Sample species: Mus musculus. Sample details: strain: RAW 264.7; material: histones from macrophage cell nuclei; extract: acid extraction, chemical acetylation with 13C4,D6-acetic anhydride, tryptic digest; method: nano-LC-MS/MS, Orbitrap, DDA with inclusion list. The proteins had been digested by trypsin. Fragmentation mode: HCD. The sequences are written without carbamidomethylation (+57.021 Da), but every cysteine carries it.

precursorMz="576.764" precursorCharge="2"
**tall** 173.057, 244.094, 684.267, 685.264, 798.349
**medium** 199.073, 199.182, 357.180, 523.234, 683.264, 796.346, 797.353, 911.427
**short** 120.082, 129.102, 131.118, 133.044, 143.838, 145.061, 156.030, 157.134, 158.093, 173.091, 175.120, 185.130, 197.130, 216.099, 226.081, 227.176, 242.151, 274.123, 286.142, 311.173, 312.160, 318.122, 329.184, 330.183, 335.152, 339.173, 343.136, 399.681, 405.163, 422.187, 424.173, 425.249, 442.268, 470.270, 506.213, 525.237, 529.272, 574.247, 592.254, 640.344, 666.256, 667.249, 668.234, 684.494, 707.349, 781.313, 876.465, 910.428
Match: DGALICTSCR
Certainty: very strong, 99%
Next best: none found
Modifications: only the fixed ones; Monoisotopic mass: 1151.5063 Da; Intensity explained: 48%; Cleavages seen: 8 of 9; Protein match: Coronin-1A (Coro1a, O89053); Order taken from the database: D1-G2
Peaks accounted for:
244.094 b3
173.057 b2
683.264 y5
357.180 b4
523.234 y4
796.346 y6
199.182 internal LI-CO
216.099 a3
175.120 y1
329.184 a4
145.061 a2
422.187 y3
242.151 internal GAL
405.163 y3-NH3
227.176 internal LI
157.134 internal AL-CO
133.044 C(cam) immonium
335.152 y2
274.123 internal IC
318.122 y2-NH3
226.081 b3-H2O
185.130 internal AL
158.093 y1-NH3